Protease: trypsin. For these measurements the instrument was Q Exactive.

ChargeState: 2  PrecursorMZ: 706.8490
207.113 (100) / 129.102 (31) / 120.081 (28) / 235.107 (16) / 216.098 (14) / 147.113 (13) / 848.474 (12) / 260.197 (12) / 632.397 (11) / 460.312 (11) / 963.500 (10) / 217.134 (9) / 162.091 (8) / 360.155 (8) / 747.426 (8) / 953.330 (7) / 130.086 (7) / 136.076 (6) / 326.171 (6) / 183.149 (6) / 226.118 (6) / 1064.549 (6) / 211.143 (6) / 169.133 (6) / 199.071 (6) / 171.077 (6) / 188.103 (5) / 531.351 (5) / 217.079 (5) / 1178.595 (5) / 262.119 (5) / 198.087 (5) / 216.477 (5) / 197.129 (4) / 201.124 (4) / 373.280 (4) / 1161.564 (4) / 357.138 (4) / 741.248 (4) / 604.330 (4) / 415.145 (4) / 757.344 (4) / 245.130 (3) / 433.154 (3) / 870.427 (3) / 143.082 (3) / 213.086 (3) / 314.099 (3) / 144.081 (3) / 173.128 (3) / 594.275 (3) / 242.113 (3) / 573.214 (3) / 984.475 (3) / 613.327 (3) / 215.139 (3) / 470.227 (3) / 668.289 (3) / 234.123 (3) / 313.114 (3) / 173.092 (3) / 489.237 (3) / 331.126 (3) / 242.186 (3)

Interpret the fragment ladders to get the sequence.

The precursor, m/z 706.8490 with charge state 2+, has neutral mass 1411.683 Da.

y fragments, read from the C-terminus, starting with one water and one proton (19.018):
y1 147.113: +128.095 = K
y2 260.197: +113.084 = L/I
y3 373.280: +113.083 = L/I
y4 460.312: +87.032 = S
y5 531.351: +71.039 = A
y6 632.397: +101.046 = T
y7 747.426: +115.029 = D
y8 848.474: +101.048 = T
y9 963.500: +115.026 = D
y10 1064.549: +101.049 = T
y11 1178.595: +114.046 = N
Whole peptide (MH+) minus the last y ion: 234.10 = tentatively A + Y, or F + S, or H + P, order unknown

Sequence with mass gaps: <gap 234.10>NTDTDTASLLK. Leu and Ile weigh the same, so both are written L.

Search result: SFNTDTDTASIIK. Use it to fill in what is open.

SF weighs 234.100, for the gap of 234.10.
The peptide's calculated mass is 1411.683 Da.

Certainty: 0.99
Peak annotations: 120.081 is Imm-F | 129.102 is y1-H2O | 130.086 is y1-NH3 | 147.113 is y1 | 173.092 is internal TA | 173.128 is internal SI-CO | 188.103 is internal NT-CO | 198.087 is internal NT-H2O | 201.124 is internal SI | 207.113 is a2 | 216.098 is internal NT | 234.123 is internal FN-CO | 235.107 is b2 | 242.186 is y2-H2O | 260.197 is y2 | 262.119 is internal FN | 313.114 is internal NTD-H2O | 331.126 is internal NTD | 373.280 is y3 | 433.154 is internal TDTD | 460.312 is y4 | 531.351 is y5 | 632.397 is y6 | 747.426 is y7 | 848.474 is y8 | 963.500 is y9 | 1064.549 is y10 | 1161.564 is y11-NH3 | 1178.595 is y11